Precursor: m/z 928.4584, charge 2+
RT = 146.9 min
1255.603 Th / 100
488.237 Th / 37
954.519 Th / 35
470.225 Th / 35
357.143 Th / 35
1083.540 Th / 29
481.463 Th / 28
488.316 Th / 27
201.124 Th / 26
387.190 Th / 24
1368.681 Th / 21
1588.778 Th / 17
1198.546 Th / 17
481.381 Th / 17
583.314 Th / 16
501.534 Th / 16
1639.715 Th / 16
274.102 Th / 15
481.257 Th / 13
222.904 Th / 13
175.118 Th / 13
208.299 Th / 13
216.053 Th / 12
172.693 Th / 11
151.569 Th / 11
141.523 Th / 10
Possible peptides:
1) ISADTIGDEGFFDLLSR, near certain
Elemental formula: C82H126N20O29 | Cleavages seen: 8 of 16 | Protein: G-protein-signaling modulator 2 (GPSM2, P81274) | Protein's organism: Homo sapiens | Observed mass: 1854.902 Da | Residues the ladder does not order: I1-S2, A3-D4, G7-D8, G10-D13, L14-S16
Matched peaks: y1 at 175.118, b2 at 201.124, int SAD at 274.102, b4 at 387.190, b5-H2O at 470.225, b5 at 488.237, y4 at 488.316, b6-H2O at 583.314, y8 at 954.519, y9 at 1083.540, y11 at 1255.603, y12 at 1368.681

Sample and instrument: Biological source: Homo sapiens. BioID proximity labelling in immortalized human podocytes with BirA-tagged RhoA, Rac1 and Cdc42 baits. Baits cover wild-type, nucleotide-free and constitutively active forms to map interactors of each nucleotide state. Recorded for this sample: material: immortalized podocytes, streptavidin pulldown; treatment: BioID bait Cdc42; genotype: wild type. enzyme=trypsin. The data come from Orbitrap Fusion.